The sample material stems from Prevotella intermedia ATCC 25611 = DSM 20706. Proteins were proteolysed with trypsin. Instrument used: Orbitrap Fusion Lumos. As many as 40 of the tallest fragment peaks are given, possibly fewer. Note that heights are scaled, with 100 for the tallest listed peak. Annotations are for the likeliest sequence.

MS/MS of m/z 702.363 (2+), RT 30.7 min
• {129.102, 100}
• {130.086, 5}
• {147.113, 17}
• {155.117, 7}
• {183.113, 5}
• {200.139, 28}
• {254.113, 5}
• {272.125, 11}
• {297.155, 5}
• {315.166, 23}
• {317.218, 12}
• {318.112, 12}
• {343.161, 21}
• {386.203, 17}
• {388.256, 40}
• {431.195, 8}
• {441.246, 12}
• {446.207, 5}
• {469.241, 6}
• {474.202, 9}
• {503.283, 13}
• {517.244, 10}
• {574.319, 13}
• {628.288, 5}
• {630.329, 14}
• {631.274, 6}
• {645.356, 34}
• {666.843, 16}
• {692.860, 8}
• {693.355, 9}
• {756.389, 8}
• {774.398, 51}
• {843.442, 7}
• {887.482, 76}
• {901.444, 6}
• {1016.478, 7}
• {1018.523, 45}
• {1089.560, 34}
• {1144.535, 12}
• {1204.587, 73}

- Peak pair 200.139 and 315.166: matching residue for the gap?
  The observed gap, 115.027, agrees with the residue mass of aspartate (D), 115.027.

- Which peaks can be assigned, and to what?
  147.113: y1; 317.218: y3; 388.256: y4; 503.283: y5; 574.319: y6; 645.356: y7; 774.398: y8; 887.482: y9; 1018.523: y10; 1089.560: y11; 1204.587: y12; 666.843: y13(2+); 200.139: b2; 315.166: b3; 386.203: b4; 517.244: b5; 630.329: b6; 901.444: b9; 1016.478: b10; 1144.535: b12; 129.102: y1-H2O; 130.086: y1-NH3; 756.389: y8-H2O; 183.113: b2-NH3; 297.155: b3-H2O; 693.355: precursor-H2O(2+); 254.113: int(EAA-H2O); 272.125: int(EAA); 318.112: int(DAM); 431.195: int(DAML); 446.207: int(KDAM)

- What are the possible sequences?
  AKDAMLEAADAGIK, confident, 99%

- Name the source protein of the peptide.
  Succinate--CoA ligase [ADP-forming] subunit alpha (sucD, A0A0H5B3L8), residues 78 to 91.

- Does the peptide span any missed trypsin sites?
  1 missed, following K2.

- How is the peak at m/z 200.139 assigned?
  The signal at m/z 200.139 corresponds to b2, namely the first 2 residues (AK), charge 1+.